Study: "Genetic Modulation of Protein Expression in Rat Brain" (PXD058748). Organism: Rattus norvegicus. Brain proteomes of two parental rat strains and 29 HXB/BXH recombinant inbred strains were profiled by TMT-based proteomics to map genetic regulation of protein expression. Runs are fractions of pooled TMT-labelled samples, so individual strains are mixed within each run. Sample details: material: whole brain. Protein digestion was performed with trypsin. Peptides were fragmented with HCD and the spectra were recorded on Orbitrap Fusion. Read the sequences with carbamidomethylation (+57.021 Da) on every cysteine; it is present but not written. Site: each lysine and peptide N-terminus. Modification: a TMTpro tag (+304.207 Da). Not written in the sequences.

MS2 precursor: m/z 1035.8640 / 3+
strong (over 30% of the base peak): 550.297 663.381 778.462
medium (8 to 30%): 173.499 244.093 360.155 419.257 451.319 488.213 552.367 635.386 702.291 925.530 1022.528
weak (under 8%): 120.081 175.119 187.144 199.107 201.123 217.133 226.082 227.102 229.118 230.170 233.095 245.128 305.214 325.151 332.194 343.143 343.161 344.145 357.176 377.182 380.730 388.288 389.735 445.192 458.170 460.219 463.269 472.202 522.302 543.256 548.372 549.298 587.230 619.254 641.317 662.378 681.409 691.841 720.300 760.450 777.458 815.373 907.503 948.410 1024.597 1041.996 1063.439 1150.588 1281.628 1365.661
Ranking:
* NMIPFDQMTIDDLNEVFPETK [99%]
Modifications: only the fixed ones; Elemental formula: C126[13C]14H219N27[15N]4O43S2; Theoretical neutral mass: 3104.5696 Da; Error: +0.2 ppm; Matched intensity: 82%; Taxon: Rattus norvegicus; Measured neutral mass: 3104.570 Da
Ion assignments:
ion	m/z
y(1)	451.319
y(2)	552.367
y(3)	681.409
y(4)	778.462
y(4)++	389.735
y(5)	925.530
y(5)++	463.269
y(6)	1024.597
b(1)	419.257
b(2)	550.297
b(3)	663.381
b(5)	907.503
b(6)	1022.528
b(7)	1150.588
b(8)	1281.628
y(4)-H2O	760.450
y(4)-H2O++	380.730
a(2)	522.302
a(3)	635.386
int(PE-CO)	199.107
int(ID-CO)	201.123
int(PF-CO)	217.133
int(PE)	227.102
int(ID)	229.118
int(MT)	233.095
int(DQ)	244.093
int(PF)	245.128
int(DLN)	343.161
int(IDD)	344.145
int(LNE)	357.176
int(PFD)	360.155
int(TIDD)	445.192
int(DLNE)	472.202
int(PFDQ)	488.213
int(PFDQM)	619.254
int(PFDQMT)	720.300
immonium F	120.081
cleaved tag	305.214